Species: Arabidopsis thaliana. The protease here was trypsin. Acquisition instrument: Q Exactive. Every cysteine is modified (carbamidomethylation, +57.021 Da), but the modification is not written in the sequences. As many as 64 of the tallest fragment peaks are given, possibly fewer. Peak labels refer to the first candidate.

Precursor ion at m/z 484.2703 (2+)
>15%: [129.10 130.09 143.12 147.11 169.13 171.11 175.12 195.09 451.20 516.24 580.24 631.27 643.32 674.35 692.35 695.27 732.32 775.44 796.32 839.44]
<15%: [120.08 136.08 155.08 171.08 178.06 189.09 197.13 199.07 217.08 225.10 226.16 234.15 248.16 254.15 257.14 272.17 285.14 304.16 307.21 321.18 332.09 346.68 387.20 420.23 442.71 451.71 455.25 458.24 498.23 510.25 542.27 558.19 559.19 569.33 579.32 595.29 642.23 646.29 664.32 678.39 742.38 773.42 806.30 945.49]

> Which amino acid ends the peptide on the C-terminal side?
Lysine (K).

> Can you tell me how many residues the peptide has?
8 amino acid residues.

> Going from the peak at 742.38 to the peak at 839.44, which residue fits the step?
It works out to 97.06, which fits proline (P) (residue mass 97.05).

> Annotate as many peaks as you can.
147.11 -> y1 | 248.16 -> y2 | 542.27 -> y4 | 643.32 -> y5 | 742.38 -> y6 | 839.44 -> y7 | 420.23 -> y7++ | 226.16 -> b2 | 129.10 -> y1-H2O | 130.09 -> y1-NH3 | 579.32 -> y5-CH4SO | 678.39 -> y6-CH4SO | 775.44 -> y7-CH4SO | 307.21 -> b3-H2O | 120.08 -> imm. F

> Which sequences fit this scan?
1) KPVTFM(+15.99)TK - 0.99

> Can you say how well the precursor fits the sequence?
The calculated value is m/z 484.2677, and the resulting error is +5.4 ppm.

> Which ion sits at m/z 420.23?
m/z 420.23 corresponds to y7++, i.e. the last 7 residues (PVTFMTK), charge 2+.